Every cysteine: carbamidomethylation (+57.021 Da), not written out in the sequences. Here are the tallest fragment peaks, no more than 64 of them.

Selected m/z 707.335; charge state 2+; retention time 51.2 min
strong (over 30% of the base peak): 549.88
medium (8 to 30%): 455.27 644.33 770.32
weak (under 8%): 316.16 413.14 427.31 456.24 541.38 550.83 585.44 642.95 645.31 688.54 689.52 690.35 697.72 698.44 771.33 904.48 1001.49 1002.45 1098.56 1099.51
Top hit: [Acetyl]-SDAPPPYPGNQTK (99%)
Formula: C62H92N16O22
Monoisotopic mass: 1412.6572 Da
Residues whose order the peaks leave open: P6-Y7, P8-K13
Fragment annotation:
316.16	b3
413.14	b4
549.88	y10^2+
585.44	y11^2+
642.95	y12^2+
644.33	y6
645.31	y6 13C
698.44	prec-18^2+
770.32	b7
771.33	b7 13C
904.48	y8
1001.49	y9
1002.45	y9 13C
1098.56	y10
1099.51	y10 13C

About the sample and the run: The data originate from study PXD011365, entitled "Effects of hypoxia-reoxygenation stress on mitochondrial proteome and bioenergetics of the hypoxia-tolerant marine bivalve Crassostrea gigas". The sample was sourced from Magallana gigas. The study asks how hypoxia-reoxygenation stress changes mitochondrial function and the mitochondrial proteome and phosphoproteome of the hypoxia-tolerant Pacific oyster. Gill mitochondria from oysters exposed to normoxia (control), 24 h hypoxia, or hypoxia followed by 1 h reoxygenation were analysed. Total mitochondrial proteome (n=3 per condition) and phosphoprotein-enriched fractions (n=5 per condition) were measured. Protein cleavage by trypsin. For these spectra the fragmentation method was CID. MS2 resolution: low (0.5 m/z tolerance).